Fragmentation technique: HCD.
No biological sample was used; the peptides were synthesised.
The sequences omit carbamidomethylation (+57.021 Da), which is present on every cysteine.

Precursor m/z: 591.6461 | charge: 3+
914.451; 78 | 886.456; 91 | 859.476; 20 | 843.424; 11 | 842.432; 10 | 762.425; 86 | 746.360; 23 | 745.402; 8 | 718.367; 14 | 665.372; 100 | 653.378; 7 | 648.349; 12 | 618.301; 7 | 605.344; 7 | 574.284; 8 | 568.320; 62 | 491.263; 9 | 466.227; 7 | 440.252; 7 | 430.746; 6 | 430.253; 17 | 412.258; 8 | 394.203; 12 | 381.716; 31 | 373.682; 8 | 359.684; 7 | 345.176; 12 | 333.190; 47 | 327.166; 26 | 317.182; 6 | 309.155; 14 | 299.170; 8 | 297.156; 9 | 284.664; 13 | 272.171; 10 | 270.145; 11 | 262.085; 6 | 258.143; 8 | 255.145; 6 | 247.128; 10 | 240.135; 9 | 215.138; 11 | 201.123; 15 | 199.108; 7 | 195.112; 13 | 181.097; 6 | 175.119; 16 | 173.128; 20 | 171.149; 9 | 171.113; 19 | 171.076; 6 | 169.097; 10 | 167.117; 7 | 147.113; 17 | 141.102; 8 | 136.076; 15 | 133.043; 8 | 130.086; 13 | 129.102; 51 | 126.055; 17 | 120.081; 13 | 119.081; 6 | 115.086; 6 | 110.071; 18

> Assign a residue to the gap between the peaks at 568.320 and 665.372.
That is a gap of 97.052, so it matches proline (P) (residue mass 97.053).

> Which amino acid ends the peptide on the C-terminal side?
Arginine (R)

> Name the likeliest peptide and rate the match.
TCSLRGAPAPPPPAQPR (confidence 99%)

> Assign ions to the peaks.
m/z 175.12: y1
m/z 272.17: y2
m/z 568.32: y5
m/z 284.66: y5 2+
m/z 665.37: y6
m/z 333.19: y6 2+
m/z 762.43: y7
m/z 381.72: y7 2+
m/z 859.48: y8
m/z 262.09: b2
m/z 618.30: b5
m/z 746.36: b7
m/z 373.68: b7 2+
m/z 914.45: b9
m/z 255.15: y2-NH3
m/z 648.35: y6-NH3
m/z 745.40: y7-NH3
m/z 718.37: a7
m/z 886.46: a9
m/z 141.10: internal AP-CO
m/z 167.12: internal PP-CO
m/z 169.10: internal AP
m/z 173.13: internal SL-CO
m/z 195.11: internal PP
m/z 201.12: internal SL
m/z 240.14: internal APA
m/z 297.16: internal PAQ
m/z 491.26: internal PPPAQ
m/z 133.04: Imm-C(cam)

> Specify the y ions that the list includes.
y1, y2, y5, y6, y7 and y8.

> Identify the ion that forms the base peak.
The ion observed at m/z 665.372 is y6. It represents the last 6 residues (PPAQPR), charge 1+.

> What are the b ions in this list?
b2, b5, b7 and b9.

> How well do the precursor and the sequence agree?
By calculation the m/z is 591.6457, which means an error of +0.7 ppm.